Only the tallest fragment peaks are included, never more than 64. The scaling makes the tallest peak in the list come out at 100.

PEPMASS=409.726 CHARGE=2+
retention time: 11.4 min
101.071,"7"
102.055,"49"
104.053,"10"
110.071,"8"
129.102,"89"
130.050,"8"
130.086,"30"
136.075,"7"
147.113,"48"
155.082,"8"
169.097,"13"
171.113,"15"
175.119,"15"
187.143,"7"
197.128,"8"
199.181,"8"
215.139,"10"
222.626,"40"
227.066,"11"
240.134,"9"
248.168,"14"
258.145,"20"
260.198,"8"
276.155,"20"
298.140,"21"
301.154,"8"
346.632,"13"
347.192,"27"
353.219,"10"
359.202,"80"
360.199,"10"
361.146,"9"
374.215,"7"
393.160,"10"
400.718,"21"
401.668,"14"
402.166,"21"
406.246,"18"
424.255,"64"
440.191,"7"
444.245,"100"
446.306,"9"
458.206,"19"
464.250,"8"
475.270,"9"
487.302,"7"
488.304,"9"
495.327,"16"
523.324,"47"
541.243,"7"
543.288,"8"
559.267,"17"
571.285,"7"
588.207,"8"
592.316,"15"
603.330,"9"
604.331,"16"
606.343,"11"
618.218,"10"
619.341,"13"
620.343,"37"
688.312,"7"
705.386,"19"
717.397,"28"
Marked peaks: 147.113 -> y1, 260.198 -> y2, 620.343 -> y5, 717.397 -> y6, 359.202 -> y6^2, 129.102 -> y1-H2O, 130.086 -> y1-NH3, 215.139 -> y4-NH3^2, 541.243 -> b5-H2O, 171.113 -> a2, 400.718 -> parent-H2O^2, 458.206 -> int PC[+71.0371]SV
Rank 1: TPC[+71.0371]SVIK (confidence 75%); else none of these (confidence 25%)
Measured neutral mass: 817.437 Da

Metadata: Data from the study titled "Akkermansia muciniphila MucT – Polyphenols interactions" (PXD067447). Material from Akkermansia muciniphila ATCC BAA-835 was analysed. Conditions of this sample: strain: MucT (ATCC BAA-835); material: cells; medium: basal medium; treatment: vehicle control; time: 21 h. Proteins were subjected to digestion with trypsin. Fragmentation: HCD; instrument: Orbitrap Exploris 480.